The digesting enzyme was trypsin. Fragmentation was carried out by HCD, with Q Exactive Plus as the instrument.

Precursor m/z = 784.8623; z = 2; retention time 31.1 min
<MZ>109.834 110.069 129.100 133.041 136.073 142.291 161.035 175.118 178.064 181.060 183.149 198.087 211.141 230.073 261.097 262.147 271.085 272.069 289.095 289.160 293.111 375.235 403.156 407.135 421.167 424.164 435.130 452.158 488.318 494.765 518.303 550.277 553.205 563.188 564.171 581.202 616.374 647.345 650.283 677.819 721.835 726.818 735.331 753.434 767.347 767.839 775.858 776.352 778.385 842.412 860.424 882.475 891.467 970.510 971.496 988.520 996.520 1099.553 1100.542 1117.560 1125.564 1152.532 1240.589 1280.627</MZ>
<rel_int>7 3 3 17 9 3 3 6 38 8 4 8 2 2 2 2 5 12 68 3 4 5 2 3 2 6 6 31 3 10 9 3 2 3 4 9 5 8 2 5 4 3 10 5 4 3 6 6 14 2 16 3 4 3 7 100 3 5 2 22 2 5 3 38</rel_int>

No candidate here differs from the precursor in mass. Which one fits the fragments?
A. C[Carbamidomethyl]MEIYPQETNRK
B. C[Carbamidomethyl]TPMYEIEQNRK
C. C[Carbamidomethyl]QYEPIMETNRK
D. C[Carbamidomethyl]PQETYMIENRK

C
b and y ion matches: 2 for A, 0 for B, 11 for C and 0 for D.

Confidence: 99%
Explained peaks: 988.52 [y8+], 289.10 [b2+], 1280.63 [y10+], 452.16 [b3+], 1117.56 [y9+], 133.04 [a1+], 778.39 [y6+], 272.07 [b2-NH3+], 494.77 [y8++], 581.20 [b4+], 518.30 [y4+], 136.07 [immonium Y], 647.35 [y5+], 971.50 [y8-NH3+], 776.35 [precursor-NH3++], 775.86 [precursor-H2O++], 435.13 [b3-NH3+], 424.16 [a3+], 271.09 [b2-H2O+], 1099.55 [y9-H2O+], 293.11 [int(YE)], 891.47 [y7+], 564.17 [b4-NH3+], 563.19 [b4-H2O+], 550.28 [y9-H2O++], 970.51 [y8-H2O+], 553.21 [a4+], 1100.54 [y9-NH3+]